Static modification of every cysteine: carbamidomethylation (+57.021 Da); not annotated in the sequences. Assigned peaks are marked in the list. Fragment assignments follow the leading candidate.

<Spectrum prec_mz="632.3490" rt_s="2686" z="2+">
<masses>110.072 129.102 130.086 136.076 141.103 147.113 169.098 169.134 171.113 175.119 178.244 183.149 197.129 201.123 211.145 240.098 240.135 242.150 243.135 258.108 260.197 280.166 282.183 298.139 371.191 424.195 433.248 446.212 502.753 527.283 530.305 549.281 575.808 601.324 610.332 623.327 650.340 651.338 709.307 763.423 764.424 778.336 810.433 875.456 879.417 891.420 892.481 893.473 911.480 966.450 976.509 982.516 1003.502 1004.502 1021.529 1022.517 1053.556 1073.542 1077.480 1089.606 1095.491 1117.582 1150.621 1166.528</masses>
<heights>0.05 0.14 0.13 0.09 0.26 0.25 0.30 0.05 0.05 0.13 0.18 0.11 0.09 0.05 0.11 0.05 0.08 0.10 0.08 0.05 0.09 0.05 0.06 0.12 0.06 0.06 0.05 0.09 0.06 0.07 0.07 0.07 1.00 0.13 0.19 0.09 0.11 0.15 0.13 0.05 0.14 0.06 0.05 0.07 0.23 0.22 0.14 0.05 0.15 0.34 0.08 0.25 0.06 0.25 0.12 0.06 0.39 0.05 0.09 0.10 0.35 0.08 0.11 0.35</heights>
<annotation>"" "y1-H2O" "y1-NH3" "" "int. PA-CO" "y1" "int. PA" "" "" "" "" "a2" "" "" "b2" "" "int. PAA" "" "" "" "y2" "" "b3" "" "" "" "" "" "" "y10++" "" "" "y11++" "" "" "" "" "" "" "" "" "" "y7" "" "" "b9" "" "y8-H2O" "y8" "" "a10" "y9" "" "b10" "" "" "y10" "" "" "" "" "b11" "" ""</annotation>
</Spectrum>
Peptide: LPAATSQAELLK + a sodium ion in place of a proton (+21.982 Da) (site open) (prob. 90%)
From protein: Bifunctional protein FolD (folD, Q2RIB4)
Taxon: Moorella thermoacetica

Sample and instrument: The analysed material came from Moorella thermoacetica ATCC 39073. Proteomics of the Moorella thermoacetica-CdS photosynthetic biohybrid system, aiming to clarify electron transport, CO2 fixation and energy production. The peptides result from digestion with trypsin. The peptide ions were fragmented by HCD; the mass spectrometer was Orbitrap Fusion Lumos.